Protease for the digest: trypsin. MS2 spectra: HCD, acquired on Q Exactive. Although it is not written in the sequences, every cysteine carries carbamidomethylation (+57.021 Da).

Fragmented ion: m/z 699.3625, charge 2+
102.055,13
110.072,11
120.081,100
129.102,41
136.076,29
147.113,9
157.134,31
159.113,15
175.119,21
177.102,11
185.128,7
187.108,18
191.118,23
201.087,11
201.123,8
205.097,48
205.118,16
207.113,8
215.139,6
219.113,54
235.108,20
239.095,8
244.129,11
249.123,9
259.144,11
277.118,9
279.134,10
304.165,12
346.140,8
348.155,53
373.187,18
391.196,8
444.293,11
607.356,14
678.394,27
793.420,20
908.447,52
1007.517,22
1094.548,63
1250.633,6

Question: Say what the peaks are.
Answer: 175.12 [y1], 444.29 [y4], 607.36 [y5], 678.39 [y6], 793.42 [y7], 908.45 [y8], 1007.52 [y9], 1094.55 [y10], 1250.63 [y12], 205.10 [b2], 304.17 [b3], 391.20 [b4], 373.19 [b4-H2O], 177.10 [a2], 159.11 [internal VS-CO], 187.11 [internal VS], 207.11 [internal AY-CO], 235.11 [internal AY], 244.13 [internal GVS], 120.08 [immonium F], 136.08 [immonium Y]

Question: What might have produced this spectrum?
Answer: FGVSVDDAYGLVR
Estimated confidence: 90%

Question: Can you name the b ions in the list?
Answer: b2, b3 and b4.

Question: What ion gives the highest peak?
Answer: m/z 120.081 is due to immonium F, that is, the immonium ion of phenylalanine.

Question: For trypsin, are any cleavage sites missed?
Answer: No missed sites.